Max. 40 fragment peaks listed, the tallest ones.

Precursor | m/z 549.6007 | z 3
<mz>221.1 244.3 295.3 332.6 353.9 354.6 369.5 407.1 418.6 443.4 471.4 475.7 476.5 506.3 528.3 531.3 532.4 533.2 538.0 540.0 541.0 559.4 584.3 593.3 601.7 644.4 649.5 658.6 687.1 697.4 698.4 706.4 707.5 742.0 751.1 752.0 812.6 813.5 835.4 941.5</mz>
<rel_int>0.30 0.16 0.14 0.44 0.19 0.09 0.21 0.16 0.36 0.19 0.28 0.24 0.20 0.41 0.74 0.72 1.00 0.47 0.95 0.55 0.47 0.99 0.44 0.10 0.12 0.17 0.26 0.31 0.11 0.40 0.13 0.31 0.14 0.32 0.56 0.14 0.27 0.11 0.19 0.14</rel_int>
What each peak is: 559.4 = y6+ | 706.4 = y7+ +M[+15.9949] | 353.9 = y7++ | 835.4 = y8+ +E | 418.6 = y8++ | 475.7 = y9++ +D | 532.4 = y10++ +L | 584.3 = b5+ | 697.4 = b6+ +L | 812.6 = b7+ +D | 407.1 = b7++ | 941.5 = b8+ +E | 471.4 = b8++ | 601.7 = b11++ +M[+15.9949]GG | 658.6 = b12++ +I | 687.1 = b13++ +G | 751.1 = b14++ +Q | 221.1 = b2-H2O+ | 649.5 = b12-H2O++ | 742.0 = b14-H2O++ | 698.4 = b6+ isotope | 707.5 = y7+ isotope | 813.5 = b7+ isotope
Call: THTLMLDEM[+15.9949]GGIGQK (prob. 99%)
Modified residues: oxidation on M9
Elemental formula: C68H115N19O24S2
Precursor mass error: -0.1 ppm
Bond coverage: 9 of 14
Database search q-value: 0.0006
Source protein: NAD(P)H-quinone oxidoreductase chain 4-1 (ndhD1, P32421)
Position in protein: 355-369
Organism: Synechocystis sp.
Neutral mass: 1645.780 Da

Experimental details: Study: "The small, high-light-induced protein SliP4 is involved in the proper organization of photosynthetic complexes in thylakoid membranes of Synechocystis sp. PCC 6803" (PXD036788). The sample was sourced from Synechocystis sp. PCC 6803. Proteins were cut into peptides with trypsin. Instrument of acquisition: LTQ Orbitrap Velos. Fragment masses are of low resolution, good to about 0.5 m/z.